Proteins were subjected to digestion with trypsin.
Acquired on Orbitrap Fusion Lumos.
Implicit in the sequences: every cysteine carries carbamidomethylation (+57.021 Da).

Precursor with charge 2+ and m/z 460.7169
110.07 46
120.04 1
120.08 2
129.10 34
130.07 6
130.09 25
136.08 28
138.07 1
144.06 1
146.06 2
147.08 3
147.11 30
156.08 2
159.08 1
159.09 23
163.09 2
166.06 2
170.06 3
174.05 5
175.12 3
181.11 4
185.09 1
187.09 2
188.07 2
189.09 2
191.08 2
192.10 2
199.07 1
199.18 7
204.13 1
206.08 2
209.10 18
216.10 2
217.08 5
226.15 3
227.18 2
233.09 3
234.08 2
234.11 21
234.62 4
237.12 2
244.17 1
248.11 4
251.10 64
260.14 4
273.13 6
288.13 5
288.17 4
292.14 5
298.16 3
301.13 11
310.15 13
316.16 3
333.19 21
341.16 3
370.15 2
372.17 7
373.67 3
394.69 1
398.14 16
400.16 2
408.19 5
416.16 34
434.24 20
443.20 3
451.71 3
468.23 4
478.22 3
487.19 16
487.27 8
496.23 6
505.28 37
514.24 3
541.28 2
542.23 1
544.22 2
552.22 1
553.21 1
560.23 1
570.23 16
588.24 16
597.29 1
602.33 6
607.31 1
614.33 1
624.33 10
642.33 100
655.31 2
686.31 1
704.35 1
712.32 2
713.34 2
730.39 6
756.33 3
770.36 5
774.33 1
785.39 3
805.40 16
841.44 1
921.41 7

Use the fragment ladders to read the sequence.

Precursor record: m/z 460.7169 | charge 2+ | neutral mass 919.419 Da.

The y series is read from the C-terminus and starts from water plus a proton (19.018):
y1 147.11: +128.09 = K
y2 333.19: +186.08 = W
y3 434.24: +101.05 = T
y4 505.28: +71.04 = A
y5 642.33: +137.05 = H
y6 805.40: +163.07 = Y
Delta (MH+ - last y): 115.03 = D

With a proton (1.007) as the starting point, the b ladder from the N-terminus reads:
b? 416.16: +415.15 = a gap, left open
b? 487.19: +71.03 = A
b? 588.24: +101.05 = T
Between the last b ion and the whole peptide (MH+ - H2O): 314.18 = a gap (could be K + W, in either order)

The peptide assignment is DYHATWK, for which the calculated mass is 919.419 Da.

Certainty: 99%
Matched peaks: immonium H = 110.07; y1-H2O = 129.10; y1-NH3 = 130.09; immonium Y = 136.08; y1 = 147.11; immonium W = 159.09; HA-CO internal = 181.11; HA internal = 209.10; a2 = 251.10; TW-CO internal = 260.14; TW internal = 288.13; HAT-H2O internal = 292.14; YH internal = 301.13; HAT internal = 310.15; y2-NH3 = 316.16; y2 = 333.19; YHA internal = 372.17; y6-NH3++ = 394.69; b3-H2O = 398.14; b3 = 416.16; y3 = 434.24; prec-H2O++ = 451.71; b4 = 487.19; y4-H2O = 487.27; HATW internal = 496.23; y4 = 505.28; b5-H2O = 570.23; b5 = 588.24; y5-H2O = 624.33; y5 = 642.33; y6 = 805.40